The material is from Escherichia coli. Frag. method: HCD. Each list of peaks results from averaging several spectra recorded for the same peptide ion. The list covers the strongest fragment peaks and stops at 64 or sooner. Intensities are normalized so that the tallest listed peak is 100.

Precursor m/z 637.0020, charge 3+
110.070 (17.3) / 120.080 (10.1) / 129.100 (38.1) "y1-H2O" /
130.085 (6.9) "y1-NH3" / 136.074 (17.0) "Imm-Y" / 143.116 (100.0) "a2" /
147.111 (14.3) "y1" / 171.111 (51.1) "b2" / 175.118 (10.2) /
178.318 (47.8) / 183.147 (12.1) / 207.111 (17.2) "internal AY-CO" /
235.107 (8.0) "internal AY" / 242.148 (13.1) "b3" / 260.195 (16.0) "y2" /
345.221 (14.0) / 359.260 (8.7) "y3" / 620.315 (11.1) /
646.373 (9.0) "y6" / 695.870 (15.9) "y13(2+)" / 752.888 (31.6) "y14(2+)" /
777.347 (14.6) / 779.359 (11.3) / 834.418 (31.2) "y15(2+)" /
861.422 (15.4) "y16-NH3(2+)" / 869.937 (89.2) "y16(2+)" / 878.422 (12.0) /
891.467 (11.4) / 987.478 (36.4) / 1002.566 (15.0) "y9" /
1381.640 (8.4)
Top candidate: AVAYNSSDVKDITADVLK
Match probability: 0.99
Modified residues: none | Molecular formula: C83H137N21O30 | Calculated monoisotopic mass: 1907.9840 Da | Share of listed intensity explained: 70% | Bond coverage: 9 of 17 | Order not fixed by the main ion series: A1-V2, S6-V9, K10-I12, T13-D15